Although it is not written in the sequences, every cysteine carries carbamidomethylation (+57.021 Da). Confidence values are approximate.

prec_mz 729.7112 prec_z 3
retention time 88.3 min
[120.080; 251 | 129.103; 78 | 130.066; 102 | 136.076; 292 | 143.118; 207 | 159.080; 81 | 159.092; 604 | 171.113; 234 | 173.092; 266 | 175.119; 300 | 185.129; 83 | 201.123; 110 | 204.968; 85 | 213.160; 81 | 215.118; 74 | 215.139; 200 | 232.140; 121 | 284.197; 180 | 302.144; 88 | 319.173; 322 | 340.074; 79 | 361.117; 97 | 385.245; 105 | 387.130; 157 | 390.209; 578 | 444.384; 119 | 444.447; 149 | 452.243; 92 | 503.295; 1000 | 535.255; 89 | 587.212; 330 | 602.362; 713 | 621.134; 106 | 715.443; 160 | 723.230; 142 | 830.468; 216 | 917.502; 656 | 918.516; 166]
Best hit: GLLTPECAEWLSDLVIASGR, 99%
Modifications: only the fixed ones | Chemical formula: C96H155N25O31S | Calculated mass: 2186.1042 Da | Error: +3.5 ppm | Cleavages seen: 12 of 19 | Protein match: 4-alpha-glucanotransferase (HMPREF9195_01027, A0AA87NR54) | Neutral mass: 2186.112 Da | Stretches of unproven order: G1-L2, P5-L11
Ions assigned:
  503.295 y5
  602.362 y6
  917.502 y9
  159.092 Imm-W
  390.209 y4
  587.212 internal PECAE
  319.173 y3
  175.119 y1
  171.113 b2
  830.468 y8
  143.118 a2
  215.139 internal LT
  284.197 b3
  715.443 y7
  387.130 internal PEC
  232.140 y2
  201.123 internal LS
  385.245 b4
  361.117 internal ECA
  302.144 y3-NH3
  185.129 internal IA
  213.160 internal LV
  215.118 y2-NH3

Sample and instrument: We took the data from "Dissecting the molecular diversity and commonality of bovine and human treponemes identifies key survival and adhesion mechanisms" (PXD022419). Proteolysis: trypsin. Tandem mass spectra were obtained on Q Exactive.